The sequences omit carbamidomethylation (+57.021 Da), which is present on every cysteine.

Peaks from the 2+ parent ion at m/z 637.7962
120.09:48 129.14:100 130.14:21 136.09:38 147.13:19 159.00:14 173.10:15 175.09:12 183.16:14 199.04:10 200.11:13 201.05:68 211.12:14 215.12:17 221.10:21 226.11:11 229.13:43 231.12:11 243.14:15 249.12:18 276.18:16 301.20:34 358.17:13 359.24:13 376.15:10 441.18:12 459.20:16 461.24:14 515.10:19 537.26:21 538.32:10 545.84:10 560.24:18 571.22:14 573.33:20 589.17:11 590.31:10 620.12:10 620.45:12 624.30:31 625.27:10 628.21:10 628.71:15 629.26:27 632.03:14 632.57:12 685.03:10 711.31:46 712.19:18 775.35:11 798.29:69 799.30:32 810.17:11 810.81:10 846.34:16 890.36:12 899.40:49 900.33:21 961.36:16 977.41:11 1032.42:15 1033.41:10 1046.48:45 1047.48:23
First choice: EVFTSSSSSSSR[+14.0157] (prob. 60%); alternatively something else (prob. 40%)
Observed mass: 1273.578 Da
Ion assignments:
120.09 48 immonium F
129.14 100 none
130.14 21 none
136.09 38 none
147.13 19 none
159.00 14 none
173.10 15 none
175.09 12 none
183.16 14 none
199.04 10 none
200.11 13 none
201.05 68 a2
211.12 14 b2-H2O
215.12 17 none
221.10 21 none
226.11 11 none
229.13 43 b2
231.12 11 none
243.14 15 none
249.12 18 none
276.18 16 y2
301.20 34 none
358.17 13 b3-H2O
359.24 13 none
376.15 10 b3
441.18 12 none
459.20 16 b4-H2O
461.24 14 none
515.10 19 none
537.26 21 y5
538.32 10 none
545.84 10 none
560.24 18 none
571.22 14 none
573.33 20 y11^2
589.17 11 none
590.31 10 none
620.12 10 none
620.45 12 none
624.30 31 y6
625.27 10 y6 13C
628.21 10 none
628.71 15 prec-H2O^2
629.26 27 none
632.03 14 none
632.57 12 none
685.03 10 none
711.31 46 y7
712.19 18 y7 13C
775.35 11 none
798.29 69 y8
799.30 32 y8 13C
810.17 11 none
810.81 10 none
846.34 16 none
890.36 12 none
899.40 49 y9
900.33 21 y9 13C
961.36 16 none
977.41 11 none
1032.42 15 none
1033.41 10 none
1046.48 45 y10
1047.48 23 y10 13C

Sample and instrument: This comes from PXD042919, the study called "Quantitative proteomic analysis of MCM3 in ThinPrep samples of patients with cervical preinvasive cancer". Sample organism: Homo sapiens. Pilot clinical proteomics study testing whether proteins measured in residual ThinPrep cervical cytology samples (notably MCM3 and EVPL) can discriminate women with no lesion (NILM), ASC-US and low-grade lesion or worse (≥LSIL). These runs are the label-free DDA shotgun analyses of individual patient ThinPrep samples, measured in monthly batches on two Orbitrap instruments; targeted PRM was used for quantification. Experimental condition: material: cervical cytology cells (ThinPrep liquid-based sample); method: Orbitrap Fusion Lumos, DDA. The peptides come from proteins digested with trypsin. Fragments were measured at unit resolution, so match them within 0.5 m/z.